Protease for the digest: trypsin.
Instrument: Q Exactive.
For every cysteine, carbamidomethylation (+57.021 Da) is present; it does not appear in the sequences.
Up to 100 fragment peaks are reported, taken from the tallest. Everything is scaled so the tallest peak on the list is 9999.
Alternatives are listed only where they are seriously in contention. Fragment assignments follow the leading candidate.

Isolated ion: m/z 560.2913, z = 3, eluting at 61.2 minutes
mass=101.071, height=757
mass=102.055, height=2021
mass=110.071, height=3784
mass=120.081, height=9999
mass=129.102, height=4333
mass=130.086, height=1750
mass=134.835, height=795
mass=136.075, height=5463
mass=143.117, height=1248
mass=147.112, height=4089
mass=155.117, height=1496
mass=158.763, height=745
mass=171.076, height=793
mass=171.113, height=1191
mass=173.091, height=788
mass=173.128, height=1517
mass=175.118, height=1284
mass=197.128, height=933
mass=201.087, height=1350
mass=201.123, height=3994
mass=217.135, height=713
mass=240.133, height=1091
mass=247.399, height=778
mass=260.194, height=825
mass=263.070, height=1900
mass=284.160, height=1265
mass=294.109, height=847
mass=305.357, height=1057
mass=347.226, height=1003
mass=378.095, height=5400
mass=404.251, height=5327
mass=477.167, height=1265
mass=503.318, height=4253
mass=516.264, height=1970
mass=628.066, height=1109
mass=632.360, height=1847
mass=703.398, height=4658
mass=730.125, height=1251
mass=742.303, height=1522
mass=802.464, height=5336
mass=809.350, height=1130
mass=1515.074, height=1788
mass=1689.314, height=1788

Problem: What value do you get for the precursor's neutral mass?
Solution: Subtract 1.00728 from the m/z and multiply the result by 3: 1677.852 Da.

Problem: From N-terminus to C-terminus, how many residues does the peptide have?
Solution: Residue count: 16.

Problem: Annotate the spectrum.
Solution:
  147.11 y1
  260.19 y2
  347.23 y3
  404.25 y4
  503.32 y5
  632.36 y6
  703.40 y7
  802.46 y8
  201.12 b2
  516.26 b5
  129.10 y1-H2O
  130.09 y1-NH3
  284.16 b3-H2O
  173.13 a2
  378.10 int. DM[Oxidation]D
  102.06 immonium E

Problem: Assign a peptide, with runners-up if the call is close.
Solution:
1) LSTVDM[Oxidation]DVVAEVGSLK (0.99)

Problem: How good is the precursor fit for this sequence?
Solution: The calculated m/z is 560.2904, so the error is +1.5 ppm.